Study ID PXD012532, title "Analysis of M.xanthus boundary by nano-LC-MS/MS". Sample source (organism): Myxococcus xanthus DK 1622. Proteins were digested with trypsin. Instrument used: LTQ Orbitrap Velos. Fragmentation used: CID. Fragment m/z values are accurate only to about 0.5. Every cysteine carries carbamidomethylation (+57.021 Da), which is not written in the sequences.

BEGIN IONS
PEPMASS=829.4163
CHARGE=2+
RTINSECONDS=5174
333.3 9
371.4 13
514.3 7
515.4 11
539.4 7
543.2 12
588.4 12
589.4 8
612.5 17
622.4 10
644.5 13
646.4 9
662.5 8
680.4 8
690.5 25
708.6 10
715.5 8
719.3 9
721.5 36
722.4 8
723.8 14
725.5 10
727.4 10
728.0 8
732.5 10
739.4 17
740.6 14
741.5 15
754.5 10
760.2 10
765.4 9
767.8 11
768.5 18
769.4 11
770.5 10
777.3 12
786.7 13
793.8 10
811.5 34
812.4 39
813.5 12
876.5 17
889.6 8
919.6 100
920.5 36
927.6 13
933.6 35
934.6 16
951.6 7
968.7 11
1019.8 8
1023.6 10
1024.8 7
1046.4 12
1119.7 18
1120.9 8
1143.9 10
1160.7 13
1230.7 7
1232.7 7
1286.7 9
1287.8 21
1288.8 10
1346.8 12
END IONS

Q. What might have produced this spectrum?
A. VLVDANLGWFHQTAS, confident

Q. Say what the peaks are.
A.
612.5  b6
690.5  y6
708.6  b7-NH3
723.8  y13++
725.5  b7
876.5  y7
933.6  y8
934.6  y8 M+1
951.6  b9-NH3
968.7  b9
1160.7  y10
1346.8  y12

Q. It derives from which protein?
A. TonB-dependent transporter Oar (oar, P38370), residues 436 to 450; it is shared, with other genes numbering 2.

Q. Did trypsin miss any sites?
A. No missed cleavages.

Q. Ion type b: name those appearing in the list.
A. b6, b7 and b9.

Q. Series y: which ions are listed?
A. y6, y7, y8, y10, y12 and y13.